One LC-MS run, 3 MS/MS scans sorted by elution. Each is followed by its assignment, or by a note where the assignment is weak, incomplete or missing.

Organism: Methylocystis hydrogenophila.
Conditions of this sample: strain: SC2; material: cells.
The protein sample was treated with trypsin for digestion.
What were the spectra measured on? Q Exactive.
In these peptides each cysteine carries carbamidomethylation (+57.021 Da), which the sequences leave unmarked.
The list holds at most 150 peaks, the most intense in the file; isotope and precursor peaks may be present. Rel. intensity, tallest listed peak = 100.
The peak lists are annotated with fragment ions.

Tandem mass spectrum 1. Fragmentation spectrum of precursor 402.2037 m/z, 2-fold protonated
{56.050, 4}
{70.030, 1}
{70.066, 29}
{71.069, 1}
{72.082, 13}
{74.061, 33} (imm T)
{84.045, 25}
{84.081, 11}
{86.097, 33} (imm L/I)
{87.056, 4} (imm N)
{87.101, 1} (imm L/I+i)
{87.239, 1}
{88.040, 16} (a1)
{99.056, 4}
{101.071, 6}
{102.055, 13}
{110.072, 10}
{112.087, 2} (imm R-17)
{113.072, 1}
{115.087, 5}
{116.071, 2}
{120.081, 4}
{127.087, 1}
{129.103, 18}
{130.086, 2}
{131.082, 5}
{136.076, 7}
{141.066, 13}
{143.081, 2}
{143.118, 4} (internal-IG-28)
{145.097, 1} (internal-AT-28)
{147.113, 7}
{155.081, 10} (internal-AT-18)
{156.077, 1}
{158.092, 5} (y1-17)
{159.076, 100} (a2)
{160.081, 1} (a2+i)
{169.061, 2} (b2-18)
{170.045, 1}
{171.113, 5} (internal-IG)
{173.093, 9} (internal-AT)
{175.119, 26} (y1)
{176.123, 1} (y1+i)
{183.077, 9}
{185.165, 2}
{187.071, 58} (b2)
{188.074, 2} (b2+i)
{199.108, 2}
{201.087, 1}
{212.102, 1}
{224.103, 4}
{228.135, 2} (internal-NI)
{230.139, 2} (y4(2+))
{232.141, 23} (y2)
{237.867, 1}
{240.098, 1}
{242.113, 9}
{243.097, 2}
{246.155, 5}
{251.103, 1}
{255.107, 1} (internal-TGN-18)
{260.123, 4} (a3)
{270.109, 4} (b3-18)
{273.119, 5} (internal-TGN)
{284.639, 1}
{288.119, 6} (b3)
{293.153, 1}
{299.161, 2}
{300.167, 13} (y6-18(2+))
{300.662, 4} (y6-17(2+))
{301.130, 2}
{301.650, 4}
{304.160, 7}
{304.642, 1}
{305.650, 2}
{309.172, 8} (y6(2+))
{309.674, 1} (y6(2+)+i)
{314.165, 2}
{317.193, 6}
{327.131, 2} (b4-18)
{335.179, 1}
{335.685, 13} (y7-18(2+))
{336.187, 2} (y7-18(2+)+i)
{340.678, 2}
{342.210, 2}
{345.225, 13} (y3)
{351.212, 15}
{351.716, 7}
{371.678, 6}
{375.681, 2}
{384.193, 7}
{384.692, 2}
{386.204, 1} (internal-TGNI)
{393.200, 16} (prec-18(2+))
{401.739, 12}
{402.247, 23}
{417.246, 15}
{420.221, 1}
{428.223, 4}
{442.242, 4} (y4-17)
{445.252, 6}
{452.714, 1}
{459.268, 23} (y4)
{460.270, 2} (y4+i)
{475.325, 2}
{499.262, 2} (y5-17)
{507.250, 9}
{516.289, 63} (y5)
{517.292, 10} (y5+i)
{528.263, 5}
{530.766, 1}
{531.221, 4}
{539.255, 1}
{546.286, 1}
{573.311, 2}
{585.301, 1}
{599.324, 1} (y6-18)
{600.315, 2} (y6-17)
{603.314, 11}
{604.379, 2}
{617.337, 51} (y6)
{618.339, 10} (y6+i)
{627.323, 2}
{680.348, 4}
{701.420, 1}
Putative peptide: DATGNIGR - fairly high

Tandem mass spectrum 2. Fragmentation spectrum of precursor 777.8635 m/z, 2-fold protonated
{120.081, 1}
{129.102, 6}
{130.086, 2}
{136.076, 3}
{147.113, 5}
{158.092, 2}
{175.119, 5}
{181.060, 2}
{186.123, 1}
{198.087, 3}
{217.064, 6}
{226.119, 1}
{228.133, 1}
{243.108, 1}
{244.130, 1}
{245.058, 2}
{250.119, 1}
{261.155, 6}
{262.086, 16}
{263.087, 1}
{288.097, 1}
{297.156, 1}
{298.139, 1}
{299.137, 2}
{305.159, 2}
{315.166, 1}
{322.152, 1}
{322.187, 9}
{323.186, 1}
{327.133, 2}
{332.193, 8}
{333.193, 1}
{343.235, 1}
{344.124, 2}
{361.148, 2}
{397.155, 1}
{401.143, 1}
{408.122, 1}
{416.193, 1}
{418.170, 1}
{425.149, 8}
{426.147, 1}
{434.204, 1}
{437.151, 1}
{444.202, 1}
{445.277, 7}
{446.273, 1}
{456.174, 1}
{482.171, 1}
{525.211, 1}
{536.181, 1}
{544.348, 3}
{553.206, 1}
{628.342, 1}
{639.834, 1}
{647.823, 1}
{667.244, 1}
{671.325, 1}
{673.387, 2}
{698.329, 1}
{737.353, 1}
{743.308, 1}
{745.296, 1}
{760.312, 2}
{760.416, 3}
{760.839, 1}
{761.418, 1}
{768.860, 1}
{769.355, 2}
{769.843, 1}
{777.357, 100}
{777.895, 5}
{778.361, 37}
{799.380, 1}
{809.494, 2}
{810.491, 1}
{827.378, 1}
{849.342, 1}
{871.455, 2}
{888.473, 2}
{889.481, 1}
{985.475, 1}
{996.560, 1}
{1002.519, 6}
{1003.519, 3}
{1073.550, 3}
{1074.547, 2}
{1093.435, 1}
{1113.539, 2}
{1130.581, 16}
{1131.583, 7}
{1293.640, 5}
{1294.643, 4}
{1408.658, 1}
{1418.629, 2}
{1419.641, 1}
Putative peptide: none found

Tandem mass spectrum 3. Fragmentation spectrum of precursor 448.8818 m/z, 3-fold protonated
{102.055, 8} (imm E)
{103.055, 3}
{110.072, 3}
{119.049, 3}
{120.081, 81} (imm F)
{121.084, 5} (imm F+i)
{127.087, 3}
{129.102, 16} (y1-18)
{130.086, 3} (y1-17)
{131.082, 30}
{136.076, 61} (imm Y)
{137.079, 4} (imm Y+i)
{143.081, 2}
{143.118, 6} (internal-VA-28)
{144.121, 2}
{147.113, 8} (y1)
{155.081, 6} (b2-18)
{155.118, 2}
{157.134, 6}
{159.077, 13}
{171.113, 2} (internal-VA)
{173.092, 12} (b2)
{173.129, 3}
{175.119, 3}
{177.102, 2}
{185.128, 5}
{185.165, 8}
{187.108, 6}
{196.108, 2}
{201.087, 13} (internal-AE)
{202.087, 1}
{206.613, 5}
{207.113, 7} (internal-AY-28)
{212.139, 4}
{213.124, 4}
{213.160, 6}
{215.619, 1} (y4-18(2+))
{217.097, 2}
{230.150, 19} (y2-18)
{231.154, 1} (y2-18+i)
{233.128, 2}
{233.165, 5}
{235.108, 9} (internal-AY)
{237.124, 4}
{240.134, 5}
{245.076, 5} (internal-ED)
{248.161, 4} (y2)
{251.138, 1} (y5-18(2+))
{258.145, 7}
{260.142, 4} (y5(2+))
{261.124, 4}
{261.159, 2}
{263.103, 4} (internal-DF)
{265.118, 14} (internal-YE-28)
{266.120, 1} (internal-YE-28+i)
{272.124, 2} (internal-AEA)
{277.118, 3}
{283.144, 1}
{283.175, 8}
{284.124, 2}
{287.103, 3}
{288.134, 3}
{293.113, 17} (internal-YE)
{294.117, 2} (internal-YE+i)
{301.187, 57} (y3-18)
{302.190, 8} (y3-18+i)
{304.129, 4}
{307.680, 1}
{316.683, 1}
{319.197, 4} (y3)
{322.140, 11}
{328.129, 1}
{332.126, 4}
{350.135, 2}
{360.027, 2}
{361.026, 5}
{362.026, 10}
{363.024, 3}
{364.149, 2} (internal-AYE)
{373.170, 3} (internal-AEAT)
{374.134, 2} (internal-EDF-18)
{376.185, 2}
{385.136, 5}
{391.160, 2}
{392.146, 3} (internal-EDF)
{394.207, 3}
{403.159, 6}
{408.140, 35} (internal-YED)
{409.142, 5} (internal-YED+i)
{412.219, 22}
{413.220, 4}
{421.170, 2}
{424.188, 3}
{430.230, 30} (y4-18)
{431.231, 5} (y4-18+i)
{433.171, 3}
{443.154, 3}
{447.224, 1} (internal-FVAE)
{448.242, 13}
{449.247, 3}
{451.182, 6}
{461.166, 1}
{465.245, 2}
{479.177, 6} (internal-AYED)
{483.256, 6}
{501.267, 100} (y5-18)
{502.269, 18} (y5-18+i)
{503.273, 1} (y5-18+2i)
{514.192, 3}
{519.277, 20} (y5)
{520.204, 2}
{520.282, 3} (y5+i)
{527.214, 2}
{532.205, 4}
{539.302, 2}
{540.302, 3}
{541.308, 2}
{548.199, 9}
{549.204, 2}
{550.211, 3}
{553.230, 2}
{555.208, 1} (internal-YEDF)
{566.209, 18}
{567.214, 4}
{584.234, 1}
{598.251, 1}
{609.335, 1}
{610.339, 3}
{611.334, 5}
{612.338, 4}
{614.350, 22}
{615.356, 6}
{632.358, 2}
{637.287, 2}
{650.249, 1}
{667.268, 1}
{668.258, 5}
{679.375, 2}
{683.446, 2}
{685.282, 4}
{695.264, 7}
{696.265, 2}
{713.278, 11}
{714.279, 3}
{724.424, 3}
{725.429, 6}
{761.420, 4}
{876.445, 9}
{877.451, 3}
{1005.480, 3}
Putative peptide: TAYEDFVAEATK - medium